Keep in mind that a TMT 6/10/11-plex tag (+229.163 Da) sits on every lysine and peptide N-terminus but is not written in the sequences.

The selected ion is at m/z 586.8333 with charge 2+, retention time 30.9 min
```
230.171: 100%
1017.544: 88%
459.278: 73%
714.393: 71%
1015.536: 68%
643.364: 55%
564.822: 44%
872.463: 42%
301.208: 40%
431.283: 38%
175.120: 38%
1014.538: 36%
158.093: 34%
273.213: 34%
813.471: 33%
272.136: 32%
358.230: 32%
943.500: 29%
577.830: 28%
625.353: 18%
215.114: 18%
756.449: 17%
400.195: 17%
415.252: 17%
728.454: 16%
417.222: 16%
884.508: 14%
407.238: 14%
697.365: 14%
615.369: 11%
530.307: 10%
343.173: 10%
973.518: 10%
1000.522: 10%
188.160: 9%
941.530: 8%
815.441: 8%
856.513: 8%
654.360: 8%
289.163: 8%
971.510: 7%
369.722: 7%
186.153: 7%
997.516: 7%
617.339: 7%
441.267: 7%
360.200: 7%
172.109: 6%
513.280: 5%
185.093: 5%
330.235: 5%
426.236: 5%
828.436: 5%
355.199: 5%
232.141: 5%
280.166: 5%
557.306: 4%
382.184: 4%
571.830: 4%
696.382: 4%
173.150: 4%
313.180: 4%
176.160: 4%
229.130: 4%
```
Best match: AGTPSLGAGGR (99%)
Calculated monoisotopic mass: 1171.6512 Da | Precursor mass error: +0.7 ppm | Intensity explained: 69% | Bonds covered: 10 of 10 | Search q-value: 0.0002 | Protein match: Junctophilin (jp, Q966S5) | Location: 876-886 | Precursor neutral mass: 1171.652 Da
Fragment matches: 230.171 [cleaved tag]; 459.278 [b3]; 714.393 [y8]; 643.364 [b5]; 872.463 [y10]; 301.208 [b1]; 431.283 [a3]; 175.120 [y1]; 158.093 [y1-NH3]; 273.213 [a1]; 813.471 [b7]; 272.136 [y3-NH3]; 358.230 [b2]; 577.830 [prec-H2O++]; 625.353 [b5-H2O]; 215.114 [y2-NH3]; 756.449 [b6]; 400.195 [y5-NH3]; 728.454 [a6]; 417.222 [y5]; 884.508 [b8]; 697.365 [y8-NH3]; 615.369 [a5]; 530.307 [y6]; 343.173 [y4-NH3]; 941.530 [b9]; 815.441 [y9]; 856.513 [a8]; 289.163 [y3]; 617.339 [y7]; 441.267 [b3-H2O]; 360.200 [y4]; 513.280 [y6-NH3]; 185.093 [internal PS]; 330.235 [a2]; 426.236 [internal PSLGA]; 355.199 [internal PSLG]; 232.141 [y2]; 696.382 [y8-H2O]

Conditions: The sample analysed here came from Drosophila melanogaster. Conditions of this sample: run type: fraction series; strain: w1118; material: thorax (skeletal muscle), male; mixed conditions: age 1 week and 8 weeks; fraction: 15. The enzyme used for digestion was trypsin. The mass spectrometer used was Orbitrap Fusion, with HCD as the fragmentation method.